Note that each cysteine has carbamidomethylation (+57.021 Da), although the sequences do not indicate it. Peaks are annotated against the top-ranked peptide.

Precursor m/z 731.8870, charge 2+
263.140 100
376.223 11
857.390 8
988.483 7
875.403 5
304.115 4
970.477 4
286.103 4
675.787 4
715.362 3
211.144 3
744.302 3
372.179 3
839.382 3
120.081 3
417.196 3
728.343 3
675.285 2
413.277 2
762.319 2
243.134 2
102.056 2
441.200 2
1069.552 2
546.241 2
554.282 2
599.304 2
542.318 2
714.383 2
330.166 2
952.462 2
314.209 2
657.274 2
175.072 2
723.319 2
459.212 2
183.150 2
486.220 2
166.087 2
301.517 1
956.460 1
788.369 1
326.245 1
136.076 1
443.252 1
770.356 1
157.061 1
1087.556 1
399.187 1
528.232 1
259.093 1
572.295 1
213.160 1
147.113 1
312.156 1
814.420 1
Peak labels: 102.056 [E immonium], 120.081 [F immonium], 157.061 [b2-H2O], 166.087 [y1], 175.072 [b2], 183.150 [int. LP-CO], 211.144 [int. LP], 213.160 [int. LV], 243.134 [int. EL], 259.093 [int. EE], 263.140 [y2], 286.103 [b3-H2O], 304.115 [b3], 312.156 [int. SEL-H2O], 314.209 [int. SLL], 326.245 [int. LLV], 330.166 [int. SEL], 372.179 [int. ELE], 376.223 [y3], 399.187 [b4-H2O], 413.277 [int. SLLV], 417.196 [b4], 443.252 [int. ESLL], 459.212 [int. SELE], 528.232 [b5-H2O], 546.241 [b5], 657.274 [b6-H2O], 675.285 [b6], 744.302 [b7-H2O], 762.319 [b7], 857.390 [b8-H2O], 875.403 [b8], 970.477 [b9-H2O], 988.483 [b9], 1069.552 [b10-H2O], 1087.556 [b10]
Candidate sequences:
  SSELEESLLVLPF (99%)
Elemental formula: C67H107N13O23 | Mass error: -0.6 ppm | Explained intensity: 84% | Backbone bonds with an ion: 11 of 12 | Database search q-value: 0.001 | Neutral mass: 1461.759 Da | Termini: one end was not made by the enzyme

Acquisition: The sample: organism: Gallus gallus; fraction: high-pH fraction 7. Digested with trypsin. Spectra from Q Exactive, fragmentation method HCD.